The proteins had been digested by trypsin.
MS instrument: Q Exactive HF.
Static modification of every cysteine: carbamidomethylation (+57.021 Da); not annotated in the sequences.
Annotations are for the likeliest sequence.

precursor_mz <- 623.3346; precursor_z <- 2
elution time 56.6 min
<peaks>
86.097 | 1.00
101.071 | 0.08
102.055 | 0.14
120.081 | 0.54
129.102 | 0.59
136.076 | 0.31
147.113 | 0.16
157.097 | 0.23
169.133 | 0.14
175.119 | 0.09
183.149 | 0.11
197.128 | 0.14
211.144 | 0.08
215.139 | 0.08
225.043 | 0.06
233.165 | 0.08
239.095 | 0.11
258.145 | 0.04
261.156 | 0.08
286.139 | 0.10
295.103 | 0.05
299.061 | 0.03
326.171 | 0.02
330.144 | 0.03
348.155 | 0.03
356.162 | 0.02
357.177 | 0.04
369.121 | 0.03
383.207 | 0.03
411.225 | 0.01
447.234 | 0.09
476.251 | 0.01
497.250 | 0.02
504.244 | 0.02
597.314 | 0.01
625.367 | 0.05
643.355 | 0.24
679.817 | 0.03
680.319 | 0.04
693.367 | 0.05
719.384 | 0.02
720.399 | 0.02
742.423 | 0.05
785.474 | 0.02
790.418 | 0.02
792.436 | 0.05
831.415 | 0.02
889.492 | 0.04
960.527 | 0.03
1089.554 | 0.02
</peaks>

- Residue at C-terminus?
  It is lysine (K).

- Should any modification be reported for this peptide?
  The answer is no.

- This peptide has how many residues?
  Its length is 11 residues.

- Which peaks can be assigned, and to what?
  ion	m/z
y1 +K	147.113
y2 +N	261.156
y3 +W	447.234
y5 +PV	643.355
y6 +V	742.423
y7 +F	889.492
y8 +A	960.527
b2 +GV	157.097
b3 +E	286.139
b4 +A	357.177
b5 +F	504.244
a2	129.102
a3	258.145
a5	476.251
internal VP-CO	169.133
internal VP	197.128
internal EAF-H2O	330.144
internal EAF	348.155
internal PVW	383.207
internal PVWN	497.250
immonium E	102.055
immonium F	120.081

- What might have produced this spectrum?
  1. GVEAFVPVWNK, probability 99%

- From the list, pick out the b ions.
  b2, b3, b4 and b5.

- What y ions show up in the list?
  y1, y2, y3, y5, y6, y7 and y8.

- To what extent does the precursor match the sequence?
  Calculated m/z: 623.3350; error: -0.6 ppm.

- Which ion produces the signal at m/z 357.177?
  m/z 357.177, ion b4, the first 4 residues (GVEA), charge 1+.